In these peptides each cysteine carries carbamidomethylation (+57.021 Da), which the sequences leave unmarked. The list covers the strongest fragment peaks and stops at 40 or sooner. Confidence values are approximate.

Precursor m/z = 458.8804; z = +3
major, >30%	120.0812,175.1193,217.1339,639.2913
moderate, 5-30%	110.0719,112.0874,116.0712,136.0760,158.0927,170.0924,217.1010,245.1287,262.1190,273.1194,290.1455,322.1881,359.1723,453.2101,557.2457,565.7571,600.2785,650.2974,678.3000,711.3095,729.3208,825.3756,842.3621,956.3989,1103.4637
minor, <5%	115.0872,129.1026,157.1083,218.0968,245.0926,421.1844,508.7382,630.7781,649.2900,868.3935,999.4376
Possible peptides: {"PFNMREFYDR": "99%"}
Chemical formula: C62H87N17O17S; Monoisotopic mass: 1373.6187 Da; Mass error: +0.5 ppm; Cleavages seen: 8 of 9; Protein match: Acid-sensing ion channel 1 (ASIC1, P78348); Protein's organism: Homo sapiens; Measured neutral mass: 1373.619 Da; Stretches of unproven order: M4-R5
Fragment annotation:
ion	m/z
y1+	175.12
y2+	290.15
y3+	453.21
y4+	600.28
y5+	729.32
y7++	508.74
y8++	565.76
y9++	639.29
b2+	245.13
b3+	359.17
y1-H2O+	157.11
y1-NH3+	158.09
y2-NH3+	273.12
y5-H2O+	711.31
y6-NH3+	868.39
y7-NH3+	999.44
y8-NH3++	557.25
y9-NH3++	630.78
a2+	217.13
internal-FN	262.12
immonium R-NH3	112.09
immonium F	120.08
immonium Y	136.08

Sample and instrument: In terms of species, the sample is from Homo sapiens. Proteolysis was carried out with trypsin. Fragmentation type: HCD.